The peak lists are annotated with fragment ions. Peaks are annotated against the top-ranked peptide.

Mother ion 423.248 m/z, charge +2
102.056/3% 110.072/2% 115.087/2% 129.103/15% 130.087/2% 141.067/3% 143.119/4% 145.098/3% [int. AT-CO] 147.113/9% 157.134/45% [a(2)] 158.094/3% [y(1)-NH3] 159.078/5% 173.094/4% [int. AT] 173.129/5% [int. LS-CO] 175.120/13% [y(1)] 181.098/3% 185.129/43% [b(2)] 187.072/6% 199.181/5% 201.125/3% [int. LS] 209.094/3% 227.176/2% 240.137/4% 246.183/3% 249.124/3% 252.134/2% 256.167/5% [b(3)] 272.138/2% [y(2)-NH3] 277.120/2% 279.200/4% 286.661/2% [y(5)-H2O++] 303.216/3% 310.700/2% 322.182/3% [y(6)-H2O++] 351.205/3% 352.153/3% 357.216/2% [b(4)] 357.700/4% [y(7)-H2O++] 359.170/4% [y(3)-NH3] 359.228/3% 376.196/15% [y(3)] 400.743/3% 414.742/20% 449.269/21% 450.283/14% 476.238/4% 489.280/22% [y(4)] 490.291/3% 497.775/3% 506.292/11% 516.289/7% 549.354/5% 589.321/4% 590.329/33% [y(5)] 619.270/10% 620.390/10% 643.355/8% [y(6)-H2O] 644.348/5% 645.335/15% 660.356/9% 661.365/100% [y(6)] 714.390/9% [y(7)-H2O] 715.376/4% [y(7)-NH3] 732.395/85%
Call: IAATLSNR (0.99)
Intensity explained: 51%; Protein's organism: Acididesulfobacillus acetoxydans

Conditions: Source species: Acididesulfobacillus acetoxydans. Experimental condition: strain: DSM 29876; material: cells; medium: anoxic basal medium with glycerol and yeast extract; time: mid-exponential phase; treatment: nitrate as electron acceptor (20 mM nitrate). Proteolysis was carried out with trypsin. MS2 spectra: HCD, acquired on Orbitrap Exploris 480.